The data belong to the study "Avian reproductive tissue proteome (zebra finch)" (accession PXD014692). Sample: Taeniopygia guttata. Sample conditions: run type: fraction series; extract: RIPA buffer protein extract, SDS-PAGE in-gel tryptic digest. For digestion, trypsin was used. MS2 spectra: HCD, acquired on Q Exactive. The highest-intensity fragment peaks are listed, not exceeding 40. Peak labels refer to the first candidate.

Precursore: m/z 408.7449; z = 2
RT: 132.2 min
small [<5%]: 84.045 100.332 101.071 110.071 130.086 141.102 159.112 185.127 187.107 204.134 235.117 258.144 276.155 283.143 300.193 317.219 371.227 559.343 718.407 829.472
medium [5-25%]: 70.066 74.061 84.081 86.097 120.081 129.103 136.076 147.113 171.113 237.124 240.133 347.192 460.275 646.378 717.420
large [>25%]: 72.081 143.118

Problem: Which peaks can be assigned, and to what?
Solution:
mz,ion
147.11,y1 +K
276.16,y2 +E
347.19,y3 +A
460.28,y4 +L
559.34,y5 +V
646.38,y6 +S
717.42,y7 +A
171.11,b2 +VA
258.14,b3 +S
129.10,y1-H2O
130.09,y1-NH3
240.13,b3-H2O
143.12,a2
159.11,internal-SV-CO
185.13,internal-LA
187.11,internal-SV
300.19,internal-SVL
371.23,internal-ASVL
72.08,V immonium
84.05,E-H2O immonium
84.08,K-NH3 immonium
86.10,L/I immonium

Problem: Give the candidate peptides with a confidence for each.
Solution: VASVLAEK
Est. probability: 99%